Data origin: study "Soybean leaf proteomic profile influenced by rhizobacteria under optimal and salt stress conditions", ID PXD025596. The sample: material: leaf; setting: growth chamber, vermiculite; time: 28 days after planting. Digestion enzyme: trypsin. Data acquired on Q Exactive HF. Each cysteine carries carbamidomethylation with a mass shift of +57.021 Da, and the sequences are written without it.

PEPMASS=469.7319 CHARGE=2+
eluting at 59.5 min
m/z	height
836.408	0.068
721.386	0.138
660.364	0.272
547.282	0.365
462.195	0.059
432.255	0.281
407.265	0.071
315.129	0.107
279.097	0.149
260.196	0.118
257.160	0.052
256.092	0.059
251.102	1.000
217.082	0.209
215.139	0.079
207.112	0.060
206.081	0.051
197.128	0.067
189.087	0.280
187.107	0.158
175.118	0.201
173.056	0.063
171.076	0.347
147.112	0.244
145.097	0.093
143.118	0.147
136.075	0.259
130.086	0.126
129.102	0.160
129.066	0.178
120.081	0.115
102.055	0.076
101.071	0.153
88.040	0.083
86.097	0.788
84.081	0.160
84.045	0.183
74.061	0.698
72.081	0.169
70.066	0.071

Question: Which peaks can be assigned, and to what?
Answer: 251.102: a_2; 86.097: immonium L/I; 547.282: y_5; 432.255: y_4; 660.364: y_6; 136.075: immonium Y; 175.118: y_1; 72.081: immonium V; 279.097: b_2; 88.040: a_1; 257.160: y_2-NH3

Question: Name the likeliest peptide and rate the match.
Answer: DYIDSAVR
Conf.: 0.98

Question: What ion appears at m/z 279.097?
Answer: The identity of the m/z 279.097 peak is b_2: the first 2 residues (DY), charge 1+.

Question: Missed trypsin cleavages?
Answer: Zero missed sites.